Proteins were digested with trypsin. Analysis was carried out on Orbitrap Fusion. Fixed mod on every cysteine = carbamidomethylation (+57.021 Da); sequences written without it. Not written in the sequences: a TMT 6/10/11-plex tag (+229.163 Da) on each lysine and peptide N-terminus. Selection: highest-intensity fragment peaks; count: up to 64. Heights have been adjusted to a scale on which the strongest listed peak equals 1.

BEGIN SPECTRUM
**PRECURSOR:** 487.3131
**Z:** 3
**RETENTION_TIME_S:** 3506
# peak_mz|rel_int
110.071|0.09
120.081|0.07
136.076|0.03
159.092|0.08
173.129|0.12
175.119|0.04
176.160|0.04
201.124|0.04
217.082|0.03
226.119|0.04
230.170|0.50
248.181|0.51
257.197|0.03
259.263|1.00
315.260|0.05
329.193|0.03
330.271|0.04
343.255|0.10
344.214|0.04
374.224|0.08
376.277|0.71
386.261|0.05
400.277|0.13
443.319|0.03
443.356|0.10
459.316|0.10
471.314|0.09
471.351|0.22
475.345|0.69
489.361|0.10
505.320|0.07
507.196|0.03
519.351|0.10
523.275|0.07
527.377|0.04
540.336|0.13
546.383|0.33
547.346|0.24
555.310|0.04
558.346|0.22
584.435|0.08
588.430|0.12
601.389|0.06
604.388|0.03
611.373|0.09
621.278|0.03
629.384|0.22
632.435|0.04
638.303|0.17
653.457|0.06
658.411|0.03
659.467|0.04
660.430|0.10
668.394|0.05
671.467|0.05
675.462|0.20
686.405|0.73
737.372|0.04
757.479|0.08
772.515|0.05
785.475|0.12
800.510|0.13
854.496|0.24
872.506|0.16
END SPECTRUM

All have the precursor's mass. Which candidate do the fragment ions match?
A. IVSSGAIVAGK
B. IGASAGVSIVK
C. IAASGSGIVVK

B, IGASAGVSIVK. b and y ions matched in the spectrum: 2 for A, 12 for B and 4 for C.

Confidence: confident, 99%
Assigned peaks: b(6)+ (686.405); y(1)+ (376.277); y(2)+ (475.345); cleaved tag (230.170); b(8)-H2O+ (854.496); b(5)+ (629.384); b(4)+ (558.346); y(4)+ (675.462); b(8)+ (872.506); b(4)-H2O+ (540.336); b(2)+ (400.277); y(3)+ (588.430); SI-CO internal (173.129); b(7)+ (785.475); b(1)+ (343.255); b(3)+ (471.314); b(5)-H2O+ (611.373); a(7)+ (757.479); a(5)+ (601.389); b(6)-H2O+ (668.394); a(1)+ (315.260); SI internal (201.124); a(6)+ (658.411); a(3)+ (443.319)